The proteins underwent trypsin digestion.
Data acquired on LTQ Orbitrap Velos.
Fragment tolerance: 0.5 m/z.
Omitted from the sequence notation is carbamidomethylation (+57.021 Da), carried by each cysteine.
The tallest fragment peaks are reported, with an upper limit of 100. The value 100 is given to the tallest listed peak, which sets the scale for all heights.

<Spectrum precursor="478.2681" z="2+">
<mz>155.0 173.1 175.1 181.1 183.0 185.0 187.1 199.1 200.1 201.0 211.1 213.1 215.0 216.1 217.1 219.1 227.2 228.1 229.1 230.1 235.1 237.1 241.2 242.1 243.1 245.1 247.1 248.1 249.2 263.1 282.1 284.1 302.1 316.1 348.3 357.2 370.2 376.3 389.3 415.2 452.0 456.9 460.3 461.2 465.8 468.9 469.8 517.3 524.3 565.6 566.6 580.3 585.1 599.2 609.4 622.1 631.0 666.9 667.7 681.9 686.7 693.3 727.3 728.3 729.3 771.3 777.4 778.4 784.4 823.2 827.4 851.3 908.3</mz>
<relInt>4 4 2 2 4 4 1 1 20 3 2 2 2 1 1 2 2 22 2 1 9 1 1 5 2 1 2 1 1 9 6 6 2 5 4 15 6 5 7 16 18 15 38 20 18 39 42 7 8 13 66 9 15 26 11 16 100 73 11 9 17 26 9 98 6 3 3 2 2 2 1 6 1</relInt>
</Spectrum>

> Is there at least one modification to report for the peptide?
Yes; a heavy SILAC label on R8.

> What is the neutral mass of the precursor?
The expression (m/z − 1.00728) × 2 evaluates to 954.522 Da.

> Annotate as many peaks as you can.
y1 = 185.0; y2 = 316.1; y3 = 415.2; y5 = 599.2; y6 = 728.3; b2 = 228.1; b3 = 357.2; b7 = 771.3; b5-NH3 = 524.3; a2 = 200.1; parent-H2O(2+) = 468.9; y6 isotope = 729.3

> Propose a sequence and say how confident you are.
NIELAVMR[Label:13C(6)15N(4)]
Probability correct: 0.98
Other contenders: none

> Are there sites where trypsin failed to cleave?
Count: 0.